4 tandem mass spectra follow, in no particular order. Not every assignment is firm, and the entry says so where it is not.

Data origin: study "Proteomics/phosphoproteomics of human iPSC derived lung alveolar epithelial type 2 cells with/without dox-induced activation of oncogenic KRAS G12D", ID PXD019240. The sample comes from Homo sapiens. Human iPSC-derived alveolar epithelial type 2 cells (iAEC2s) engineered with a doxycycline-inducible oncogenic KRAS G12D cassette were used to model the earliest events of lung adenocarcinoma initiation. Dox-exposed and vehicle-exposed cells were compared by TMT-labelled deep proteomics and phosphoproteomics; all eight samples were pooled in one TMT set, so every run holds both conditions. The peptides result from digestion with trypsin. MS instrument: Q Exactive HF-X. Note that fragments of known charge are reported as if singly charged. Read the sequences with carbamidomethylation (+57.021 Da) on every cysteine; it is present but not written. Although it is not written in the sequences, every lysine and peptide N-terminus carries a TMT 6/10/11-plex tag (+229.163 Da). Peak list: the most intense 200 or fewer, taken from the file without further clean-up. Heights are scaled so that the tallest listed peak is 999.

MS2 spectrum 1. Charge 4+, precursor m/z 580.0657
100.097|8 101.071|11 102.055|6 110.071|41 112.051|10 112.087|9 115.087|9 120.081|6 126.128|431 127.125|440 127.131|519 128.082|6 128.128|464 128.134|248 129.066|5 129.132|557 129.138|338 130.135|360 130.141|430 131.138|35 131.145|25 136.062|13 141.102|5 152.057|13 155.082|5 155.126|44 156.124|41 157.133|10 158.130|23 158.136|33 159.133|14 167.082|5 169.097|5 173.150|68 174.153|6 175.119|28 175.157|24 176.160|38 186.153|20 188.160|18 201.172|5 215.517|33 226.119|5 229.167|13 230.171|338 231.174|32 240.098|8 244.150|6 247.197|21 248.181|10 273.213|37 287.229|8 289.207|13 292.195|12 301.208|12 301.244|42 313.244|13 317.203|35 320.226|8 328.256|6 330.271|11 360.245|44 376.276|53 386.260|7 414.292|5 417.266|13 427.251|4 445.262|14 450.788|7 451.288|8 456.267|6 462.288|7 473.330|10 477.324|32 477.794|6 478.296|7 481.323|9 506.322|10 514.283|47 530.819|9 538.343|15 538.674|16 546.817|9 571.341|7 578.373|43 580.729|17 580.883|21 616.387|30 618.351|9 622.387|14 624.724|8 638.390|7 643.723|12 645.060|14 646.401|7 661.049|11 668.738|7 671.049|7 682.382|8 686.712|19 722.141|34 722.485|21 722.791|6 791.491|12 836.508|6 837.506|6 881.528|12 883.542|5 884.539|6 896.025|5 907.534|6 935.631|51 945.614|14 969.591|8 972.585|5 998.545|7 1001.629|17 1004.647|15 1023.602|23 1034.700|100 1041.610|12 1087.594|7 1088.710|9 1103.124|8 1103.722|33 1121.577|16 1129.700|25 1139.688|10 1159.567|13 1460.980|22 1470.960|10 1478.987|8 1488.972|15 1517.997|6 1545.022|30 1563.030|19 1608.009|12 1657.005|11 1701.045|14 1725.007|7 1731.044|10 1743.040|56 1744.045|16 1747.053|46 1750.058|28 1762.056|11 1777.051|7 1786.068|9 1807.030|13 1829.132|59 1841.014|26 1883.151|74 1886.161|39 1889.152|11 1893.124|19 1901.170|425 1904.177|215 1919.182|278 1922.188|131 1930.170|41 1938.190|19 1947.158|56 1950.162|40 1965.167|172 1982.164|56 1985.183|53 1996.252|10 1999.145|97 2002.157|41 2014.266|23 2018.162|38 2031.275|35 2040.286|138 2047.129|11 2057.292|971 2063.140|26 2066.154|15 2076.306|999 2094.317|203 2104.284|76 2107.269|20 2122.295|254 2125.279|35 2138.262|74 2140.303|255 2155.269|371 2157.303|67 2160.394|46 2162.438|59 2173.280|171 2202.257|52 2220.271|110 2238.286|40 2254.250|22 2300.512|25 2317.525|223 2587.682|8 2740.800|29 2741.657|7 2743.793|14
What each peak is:
376.28 → y1 +K
477.32 → y2 +T
578.37 → y3 +T
935.63 → y4 +K
1034.70 → y5 +V
317.20 → b1 +S
445.26 → b2 +Q
1103.72 → y6-H3PO4
1460.98 → y7-H3PO4
1608.01 → y8-H3PO4
427.25 → b2-H2O
514.28 → b3-H3PO4
289.21 → a1
417.27 → a2
101.07 → imm Q
230.17 → whole tag
126.13 → reporter
127.13 → reporter
127.13 → reporter
128.13 → reporter
128.13 → reporter
129.13 → reporter
129.14 → reporter
130.14 → reporter
130.14 → reporter
131.14 → reporter
131.15 → reporter
231.17 → whole tag M+1
Proposed sequence: SQS(ph)M(ox)KS(ph)VKTTK - highly likely, 90%
Mods: phosphorylation on S3, oxidation on M4 and phosphorylation on S6
Calculated monoisotopic mass: 2316.2337 Da
Mass error: +0.0 ppm
Residues whose order the peaks leave open: S3-S6

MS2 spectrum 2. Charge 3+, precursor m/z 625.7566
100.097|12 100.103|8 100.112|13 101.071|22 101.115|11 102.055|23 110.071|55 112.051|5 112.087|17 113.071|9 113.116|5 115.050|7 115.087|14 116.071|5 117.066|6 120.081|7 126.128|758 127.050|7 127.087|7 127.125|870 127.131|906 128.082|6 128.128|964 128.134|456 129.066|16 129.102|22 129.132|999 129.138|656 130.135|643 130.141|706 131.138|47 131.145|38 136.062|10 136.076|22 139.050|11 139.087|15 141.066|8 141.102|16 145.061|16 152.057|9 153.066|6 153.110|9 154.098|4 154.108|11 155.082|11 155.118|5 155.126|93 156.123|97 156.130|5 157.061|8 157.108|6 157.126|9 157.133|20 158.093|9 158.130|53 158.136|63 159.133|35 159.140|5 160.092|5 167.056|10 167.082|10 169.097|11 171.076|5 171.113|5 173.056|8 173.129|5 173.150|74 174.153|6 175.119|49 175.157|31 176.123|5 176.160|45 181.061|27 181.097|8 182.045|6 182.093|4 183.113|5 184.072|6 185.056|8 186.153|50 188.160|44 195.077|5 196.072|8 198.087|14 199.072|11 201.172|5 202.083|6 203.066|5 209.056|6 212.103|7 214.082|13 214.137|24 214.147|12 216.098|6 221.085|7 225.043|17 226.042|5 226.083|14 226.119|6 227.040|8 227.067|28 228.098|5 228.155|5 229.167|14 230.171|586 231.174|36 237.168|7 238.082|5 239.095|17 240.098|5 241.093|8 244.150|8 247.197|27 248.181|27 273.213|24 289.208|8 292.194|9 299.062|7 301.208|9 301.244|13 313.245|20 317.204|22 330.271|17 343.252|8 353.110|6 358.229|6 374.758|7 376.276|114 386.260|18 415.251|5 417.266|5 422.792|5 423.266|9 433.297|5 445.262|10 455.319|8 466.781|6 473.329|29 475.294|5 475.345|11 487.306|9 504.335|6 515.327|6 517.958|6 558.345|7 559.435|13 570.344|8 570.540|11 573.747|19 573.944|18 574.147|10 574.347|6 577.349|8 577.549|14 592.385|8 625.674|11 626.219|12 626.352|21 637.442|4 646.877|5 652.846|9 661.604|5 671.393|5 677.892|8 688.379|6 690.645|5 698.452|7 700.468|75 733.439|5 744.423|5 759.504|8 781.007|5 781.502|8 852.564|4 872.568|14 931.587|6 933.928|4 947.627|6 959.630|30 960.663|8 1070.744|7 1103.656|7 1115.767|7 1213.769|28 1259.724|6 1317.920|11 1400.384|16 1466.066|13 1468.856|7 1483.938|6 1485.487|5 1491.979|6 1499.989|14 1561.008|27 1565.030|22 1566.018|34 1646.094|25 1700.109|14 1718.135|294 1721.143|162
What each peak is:
376.28 → y1 +K
960.66 → y4 +NIK
1317.92 → y5 +K
317.20 → b1 +S
445.26 → b2 +Q
558.35 → b3 +L
515.33 → b5++ +KN
1499.99 → b7 +IK
289.21 → a1
417.27 → a2
101.07 → imm Q
230.17 → whole tag
126.13 → reporter
127.13 → reporter
127.13 → reporter
128.13 → reporter
128.13 → reporter
129.13 → reporter
129.14 → reporter
130.14 → reporter
130.14 → reporter
131.14 → reporter
131.15 → reporter
231.17 → whole tag M+1
Proposed sequence: SQLKNIKK - highly likely, 90%
Mods: only the fixed ones
Calculated monoisotopic mass: 1874.2488 Da
Mass error: -0.5 ppm
Residues whose order the peaks leave open: I6-K7

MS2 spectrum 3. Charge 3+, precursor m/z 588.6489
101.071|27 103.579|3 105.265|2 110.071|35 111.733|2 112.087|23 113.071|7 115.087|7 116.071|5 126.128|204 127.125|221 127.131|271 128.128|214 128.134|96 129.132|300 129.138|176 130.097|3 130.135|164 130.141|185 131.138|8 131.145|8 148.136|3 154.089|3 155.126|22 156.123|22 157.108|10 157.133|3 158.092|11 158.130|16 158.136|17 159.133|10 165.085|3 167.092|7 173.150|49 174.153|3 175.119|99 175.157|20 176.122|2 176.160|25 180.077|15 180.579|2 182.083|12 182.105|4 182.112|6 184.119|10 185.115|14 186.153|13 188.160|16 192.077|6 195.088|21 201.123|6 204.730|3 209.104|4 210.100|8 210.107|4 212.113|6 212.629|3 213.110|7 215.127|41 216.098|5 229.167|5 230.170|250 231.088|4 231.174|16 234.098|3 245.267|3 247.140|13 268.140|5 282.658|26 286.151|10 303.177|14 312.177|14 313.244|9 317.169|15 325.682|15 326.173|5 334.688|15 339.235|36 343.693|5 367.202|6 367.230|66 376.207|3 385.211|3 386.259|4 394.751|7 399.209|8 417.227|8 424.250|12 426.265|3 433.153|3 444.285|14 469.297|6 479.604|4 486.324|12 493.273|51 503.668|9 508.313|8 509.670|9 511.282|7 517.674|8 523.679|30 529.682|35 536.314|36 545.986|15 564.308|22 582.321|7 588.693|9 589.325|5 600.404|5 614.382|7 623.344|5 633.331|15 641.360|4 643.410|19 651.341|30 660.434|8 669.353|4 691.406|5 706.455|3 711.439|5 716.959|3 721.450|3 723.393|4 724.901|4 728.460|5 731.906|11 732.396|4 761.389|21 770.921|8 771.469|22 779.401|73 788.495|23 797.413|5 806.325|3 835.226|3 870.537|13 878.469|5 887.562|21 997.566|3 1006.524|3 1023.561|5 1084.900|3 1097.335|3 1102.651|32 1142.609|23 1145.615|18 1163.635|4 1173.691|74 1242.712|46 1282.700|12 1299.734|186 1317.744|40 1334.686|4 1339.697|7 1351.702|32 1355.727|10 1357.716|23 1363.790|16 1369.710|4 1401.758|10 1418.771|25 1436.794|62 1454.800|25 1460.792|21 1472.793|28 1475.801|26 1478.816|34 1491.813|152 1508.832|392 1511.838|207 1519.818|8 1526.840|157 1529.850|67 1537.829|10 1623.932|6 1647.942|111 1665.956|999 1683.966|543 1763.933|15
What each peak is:
175.12 → y1 +R
303.18 → y2 +Q
660.43 → y3 +K
788.50 → y4 +Q
394.75 → y4++
887.56 → y5 +V
444.29 → y5++
508.31 → y6++ +Q
1102.65 → y7 +S
1173.69 → y8 +A
367.23 → b1 +H
184.12 → b1++
424.25 → b2 +G
212.63 → b2++
157.11 → y1-H2O
158.09 → y1-NH3
286.15 → y2-NH3
643.41 → y3-NH3
771.47 → y4-NH3
870.54 → y5-NH3
1242.71 → y9-H3PO4
1299.73 → y10-H3PO4
493.27 → b3-H3PO4
247.14 → b3-H3PO4++
564.31 → b4-H3PO4
282.66 → b4-H3PO4++
651.34 → b5-H3PO4
326.17 → b5-H3PO4++
779.40 → b6-H3PO4
878.47 → b7-H3PO4
1006.52 → b8-H3PO4
1363.79 → b9-H3PO4
339.24 → a1
1763.93 → parent
101.07 → imm Q
110.07 → imm H
112.09 → imm R-NH3
230.17 → whole tag
126.13 → reporter
127.13 → reporter
127.13 → reporter
128.13 → reporter
128.13 → reporter
129.13 → reporter
129.14 → reporter
130.14 → reporter
130.14 → reporter
131.14 → reporter
131.15 → reporter
176.12 → y1 M+1
231.17 → whole tag M+1
Proposed sequence: HGS(ph)ASQVQKQR - almost certain, 99%
Mods: phosphorylation on S3
Calculated monoisotopic mass: 1762.9245 Da
Mass error: +0.2 ppm
Residues whose order the peaks leave open: none

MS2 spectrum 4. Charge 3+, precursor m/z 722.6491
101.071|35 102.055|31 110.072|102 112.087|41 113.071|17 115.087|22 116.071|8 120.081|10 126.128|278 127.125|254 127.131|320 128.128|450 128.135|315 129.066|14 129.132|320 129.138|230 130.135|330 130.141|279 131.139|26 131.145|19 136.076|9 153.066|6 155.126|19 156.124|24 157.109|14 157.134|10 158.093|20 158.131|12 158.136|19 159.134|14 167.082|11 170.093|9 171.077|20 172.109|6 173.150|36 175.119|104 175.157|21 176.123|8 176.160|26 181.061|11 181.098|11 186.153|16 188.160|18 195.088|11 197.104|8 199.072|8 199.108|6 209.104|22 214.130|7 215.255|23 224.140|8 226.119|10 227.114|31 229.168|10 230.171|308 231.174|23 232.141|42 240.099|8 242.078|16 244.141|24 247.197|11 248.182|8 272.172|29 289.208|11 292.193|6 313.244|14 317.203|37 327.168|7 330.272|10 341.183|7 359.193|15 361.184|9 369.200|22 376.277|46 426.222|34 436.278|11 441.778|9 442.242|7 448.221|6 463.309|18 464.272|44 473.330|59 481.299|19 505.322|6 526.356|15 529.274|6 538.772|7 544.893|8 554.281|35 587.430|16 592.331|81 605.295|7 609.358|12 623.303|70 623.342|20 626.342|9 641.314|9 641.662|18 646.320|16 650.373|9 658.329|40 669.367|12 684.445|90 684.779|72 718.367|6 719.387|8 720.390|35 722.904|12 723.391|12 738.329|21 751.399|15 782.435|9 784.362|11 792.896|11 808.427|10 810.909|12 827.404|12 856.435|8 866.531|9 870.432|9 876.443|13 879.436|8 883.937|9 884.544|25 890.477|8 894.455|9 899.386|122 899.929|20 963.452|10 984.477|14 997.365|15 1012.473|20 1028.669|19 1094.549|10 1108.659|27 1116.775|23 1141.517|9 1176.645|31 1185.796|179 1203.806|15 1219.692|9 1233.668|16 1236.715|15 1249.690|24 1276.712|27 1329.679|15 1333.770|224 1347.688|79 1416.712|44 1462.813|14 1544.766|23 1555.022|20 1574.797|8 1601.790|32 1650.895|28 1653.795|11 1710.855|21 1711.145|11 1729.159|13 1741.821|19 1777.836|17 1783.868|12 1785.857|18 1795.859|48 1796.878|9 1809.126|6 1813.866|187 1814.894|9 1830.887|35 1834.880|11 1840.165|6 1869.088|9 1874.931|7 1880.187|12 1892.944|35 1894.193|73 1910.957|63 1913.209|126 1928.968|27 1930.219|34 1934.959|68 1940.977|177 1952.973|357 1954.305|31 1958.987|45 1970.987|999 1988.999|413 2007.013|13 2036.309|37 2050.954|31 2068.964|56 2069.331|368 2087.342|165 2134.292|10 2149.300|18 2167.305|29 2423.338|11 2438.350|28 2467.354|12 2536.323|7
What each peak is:
175.12 → y1 +R
232.14 → y2 +G
369.20 → y3 +H
426.22 → y4 +G
554.28 → y5 +Q
317.20 → b1 +S
464.27 → b2 +F
592.33 → b3 +Q
720.39 → b4 +Q
157.11 → y1-H2O
158.09 → y1-NH3
214.13 → y2-H2O
623.30 → y6-H3PO4
738.33 → y7-H3PO4
1094.55 → y10-H3PO4
876.44 → b6-H3PO4
1347.69 → b10-H3PO4
289.21 → a1
436.28 → a2
101.07 → imm Q
110.07 → imm H
112.09 → imm R-NH3
120.08 → imm F
230.17 → whole tag
126.13 → reporter
127.13 → reporter
127.13 → reporter
128.13 → reporter
128.14 → reporter
129.13 → reporter
129.14 → reporter
130.14 → reporter
130.14 → reporter
131.14 → reporter
131.15 → reporter
176.12 → y1 M+1
231.17 → whole tag M+1
Proposed sequence: SFQQS(ph)SLSRDS(ph)QGHGR - about even, 50%; SFQQSS(ph)LSRDS(ph)QGHGR - less likely, 25%; SFQQSSLS(ph)RDS(ph)QGHGR - less likely, 10%
Same sequence; the site is what is uncertain.